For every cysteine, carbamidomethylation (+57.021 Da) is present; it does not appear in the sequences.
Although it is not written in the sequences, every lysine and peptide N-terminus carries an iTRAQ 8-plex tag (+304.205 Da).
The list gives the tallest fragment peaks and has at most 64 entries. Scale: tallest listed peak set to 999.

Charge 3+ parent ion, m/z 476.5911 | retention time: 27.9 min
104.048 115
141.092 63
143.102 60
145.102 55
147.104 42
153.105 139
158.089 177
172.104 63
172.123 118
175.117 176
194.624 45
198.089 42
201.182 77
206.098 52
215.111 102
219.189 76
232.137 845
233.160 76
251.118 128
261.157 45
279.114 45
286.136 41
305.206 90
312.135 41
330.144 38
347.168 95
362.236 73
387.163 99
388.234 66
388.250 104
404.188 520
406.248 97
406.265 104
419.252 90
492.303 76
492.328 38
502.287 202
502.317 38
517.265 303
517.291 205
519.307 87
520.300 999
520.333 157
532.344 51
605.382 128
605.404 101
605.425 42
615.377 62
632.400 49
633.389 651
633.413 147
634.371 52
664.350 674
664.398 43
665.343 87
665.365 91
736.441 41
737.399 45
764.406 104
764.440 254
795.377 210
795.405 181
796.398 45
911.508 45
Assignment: TNIMFLGDGR
Probability: 0.90
Alternatives: TNIMFIGDGR, 0.10
These differ only by I and L, which have the same mass.
Modifications: only the fixed ones; Chemical formula: C55[13C]7H102N17[15N]O18S; Mass error: -2.1 ppm; Intensity explained: 62%; Bond coverage: 9 of 9; Precursor neutral mass: 1426.751 Da; Residues the ladder does not order: none
Ions assigned for the first candidate: y1 = 175.117; y2-NH3 = 215.111; y2 = 232.137; internal-FL = 261.157; internal-MF = 279.114; y3-NH3 = 330.144; y3 = 347.168; y4-NH3 = 387.163; y4 = 404.188; b1 = 406.265; a2 = 492.303; b2-H2O = 502.287; y5 = 517.265; b2 = 520.300; a3 = 605.382; b3-H2O = 615.377; b3 = 633.389; y6 = 664.350; b4 = 764.440; y7 = 795.377; b5 = 911.508

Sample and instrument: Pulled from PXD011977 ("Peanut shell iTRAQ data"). The material is from Arachis hypogaea. Experimental condition: run type: fraction series; material: shell; extract: high-pH reversed-phase peptide fraction; itraq channels: mixed treatment conditions. The sample was digested using trypsin. Spectra were acquired on TripleTOF 5600.